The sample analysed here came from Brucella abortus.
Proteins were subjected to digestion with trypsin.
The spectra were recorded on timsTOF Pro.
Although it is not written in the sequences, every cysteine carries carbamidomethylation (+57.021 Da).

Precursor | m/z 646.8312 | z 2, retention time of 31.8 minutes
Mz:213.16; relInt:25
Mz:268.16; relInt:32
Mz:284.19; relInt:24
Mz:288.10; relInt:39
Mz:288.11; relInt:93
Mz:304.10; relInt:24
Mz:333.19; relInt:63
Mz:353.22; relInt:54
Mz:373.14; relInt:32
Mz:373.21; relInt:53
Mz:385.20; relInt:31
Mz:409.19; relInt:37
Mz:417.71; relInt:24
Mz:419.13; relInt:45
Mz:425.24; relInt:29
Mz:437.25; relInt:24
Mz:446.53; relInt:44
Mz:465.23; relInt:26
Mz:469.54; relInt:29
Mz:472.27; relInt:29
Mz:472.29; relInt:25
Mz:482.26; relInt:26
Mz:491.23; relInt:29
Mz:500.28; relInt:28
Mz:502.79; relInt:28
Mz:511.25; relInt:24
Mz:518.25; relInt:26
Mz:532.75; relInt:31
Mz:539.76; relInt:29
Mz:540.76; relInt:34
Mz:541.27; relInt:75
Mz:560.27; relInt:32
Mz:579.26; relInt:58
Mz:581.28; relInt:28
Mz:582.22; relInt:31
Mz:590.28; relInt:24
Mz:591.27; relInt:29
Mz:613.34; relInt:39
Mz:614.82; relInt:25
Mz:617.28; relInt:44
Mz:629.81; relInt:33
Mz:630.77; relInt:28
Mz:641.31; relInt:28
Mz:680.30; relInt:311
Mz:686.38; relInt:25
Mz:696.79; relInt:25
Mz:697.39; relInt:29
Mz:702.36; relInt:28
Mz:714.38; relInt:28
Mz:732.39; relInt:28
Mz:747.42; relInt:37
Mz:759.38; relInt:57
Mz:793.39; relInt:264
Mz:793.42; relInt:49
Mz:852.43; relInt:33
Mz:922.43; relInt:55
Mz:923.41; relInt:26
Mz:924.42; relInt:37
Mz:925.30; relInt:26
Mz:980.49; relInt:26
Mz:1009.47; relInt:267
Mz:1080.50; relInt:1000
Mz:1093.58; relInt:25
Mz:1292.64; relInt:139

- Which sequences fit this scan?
  LVASEITDMASR (confident)

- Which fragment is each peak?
  * 213.16 = b2
* 284.19 = b3
* 333.19 = y3
* 353.22 = b4-H2O
* 482.26 = b5-H2O
* 540.76 = y10(2+)
* 579.26 = y5
* 581.28 = y11-H2O(2+)
* 590.28 = y11(2+)
* 680.30 = y6
* 793.39 = y7
* 922.43 = y8
* 1009.47 = y9
* 1080.50 = y10

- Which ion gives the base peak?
  m/z 1080.50 is due to y10, that is, the last 10 residues (ASEITDMASR), charge 1+.

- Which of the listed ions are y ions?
  y3, y5, y6, y7, y8, y9, y10 and y11.